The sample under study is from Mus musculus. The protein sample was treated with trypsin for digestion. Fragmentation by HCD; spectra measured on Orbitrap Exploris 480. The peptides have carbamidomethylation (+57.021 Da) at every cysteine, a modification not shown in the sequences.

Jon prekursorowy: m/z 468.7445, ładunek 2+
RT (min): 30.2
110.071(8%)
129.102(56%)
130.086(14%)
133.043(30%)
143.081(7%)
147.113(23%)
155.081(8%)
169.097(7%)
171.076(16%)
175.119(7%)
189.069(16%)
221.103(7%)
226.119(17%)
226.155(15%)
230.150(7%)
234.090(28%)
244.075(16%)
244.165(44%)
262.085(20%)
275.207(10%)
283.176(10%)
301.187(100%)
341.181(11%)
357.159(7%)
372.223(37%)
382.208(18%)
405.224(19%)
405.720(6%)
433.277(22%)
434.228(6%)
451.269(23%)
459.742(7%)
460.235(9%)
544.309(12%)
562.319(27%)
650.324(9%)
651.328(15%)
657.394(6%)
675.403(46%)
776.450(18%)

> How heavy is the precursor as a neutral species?
Computed: 935.474 Da. Method: (m/z − 1.00728) × 2.

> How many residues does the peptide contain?
Residue count: 8.

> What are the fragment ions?
y1 +K at 147.113, y2 +K at 275.207, y4 +GT at 433.277, y5 +E at 562.319, y6 +L at 675.403, y7 +T at 776.450, b2 +CT at 262.085, y1-H2O at 129.102, y1-NH3 at 130.086, y5-H2O at 544.309, y6-H2O at 657.394, b2-H2O at 244.075, b3-H2O at 357.159, a1 at 133.043, a2 at 234.090, precursor-H2O^2 at 459.742, precursor-NH3^2 at 460.235

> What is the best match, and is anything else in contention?
CTLEGTKK - 0.99

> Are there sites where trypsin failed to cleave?
The peptide has 1, after K7.

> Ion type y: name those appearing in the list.
y1, y2, y4, y5, y6 and y7.

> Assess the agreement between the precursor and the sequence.
The deviation from the calculated m/z of 468.7446 is -0.2 ppm.